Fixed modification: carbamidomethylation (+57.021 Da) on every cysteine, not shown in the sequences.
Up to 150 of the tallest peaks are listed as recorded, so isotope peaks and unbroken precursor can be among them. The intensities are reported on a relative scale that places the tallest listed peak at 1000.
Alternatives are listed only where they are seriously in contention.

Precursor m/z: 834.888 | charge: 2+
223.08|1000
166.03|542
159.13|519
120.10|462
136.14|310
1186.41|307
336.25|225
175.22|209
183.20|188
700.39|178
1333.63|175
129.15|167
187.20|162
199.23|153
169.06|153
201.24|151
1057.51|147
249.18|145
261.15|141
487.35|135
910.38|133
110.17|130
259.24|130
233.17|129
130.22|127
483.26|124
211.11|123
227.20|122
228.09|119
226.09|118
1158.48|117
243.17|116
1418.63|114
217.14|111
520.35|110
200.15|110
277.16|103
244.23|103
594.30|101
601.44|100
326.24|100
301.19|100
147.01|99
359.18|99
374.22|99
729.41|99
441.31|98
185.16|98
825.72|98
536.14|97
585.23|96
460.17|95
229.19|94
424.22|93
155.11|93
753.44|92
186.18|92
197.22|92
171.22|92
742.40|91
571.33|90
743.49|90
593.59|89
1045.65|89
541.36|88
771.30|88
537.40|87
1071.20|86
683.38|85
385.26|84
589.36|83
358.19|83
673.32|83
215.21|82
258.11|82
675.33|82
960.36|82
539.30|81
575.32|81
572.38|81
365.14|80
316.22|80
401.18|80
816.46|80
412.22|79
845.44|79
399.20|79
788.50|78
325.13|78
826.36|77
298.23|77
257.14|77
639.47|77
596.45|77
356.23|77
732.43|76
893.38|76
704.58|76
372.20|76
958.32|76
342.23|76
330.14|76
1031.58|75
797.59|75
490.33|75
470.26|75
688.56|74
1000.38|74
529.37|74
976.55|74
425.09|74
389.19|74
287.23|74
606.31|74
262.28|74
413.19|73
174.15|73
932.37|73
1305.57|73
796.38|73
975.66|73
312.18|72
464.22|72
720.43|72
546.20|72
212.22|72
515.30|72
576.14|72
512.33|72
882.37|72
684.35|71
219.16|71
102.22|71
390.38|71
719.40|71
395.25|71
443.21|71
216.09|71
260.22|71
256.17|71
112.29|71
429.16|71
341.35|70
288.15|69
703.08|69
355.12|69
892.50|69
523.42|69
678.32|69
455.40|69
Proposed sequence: DAENNRPLFEFLGM(ox)
Estimated probability: 99%
Modifications: oxidation on M14; Chemical formula: C73H109N19O24S; Theoretical neutral mass: 1667.7614 Da; Precursor neutral mass: 1667.761 Da
Explained peaks: {"223.08": "y2", "166.03": "y1", "159.13": "a2", "120.10": "imm(F)", "1186.41": "b10", "336.25": "y3", "700.39": "b6", "1333.63": "b11", "187.20": "b2", "169.06": "b2-H2O", "1057.51": "b9", "910.38": "b8", "483.26": "y4", "683.38": "b6-NH3", "316.22": "b3", "412.22": "b4-H2O", "298.23": "b3-H2O", "893.38": "b8-NH3", "892.50": "b8-H2O"}

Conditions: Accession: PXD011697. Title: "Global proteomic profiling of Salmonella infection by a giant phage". Sample conditions: organism: Salmonella enterica serovar Typhimurium; material: cells; medium: M9CA medium with glucose. Digest: trypsin. What were the spectra measured on? Orbitrap Fusion Lumos. Fragment m/z values are accurate only to about 0.5.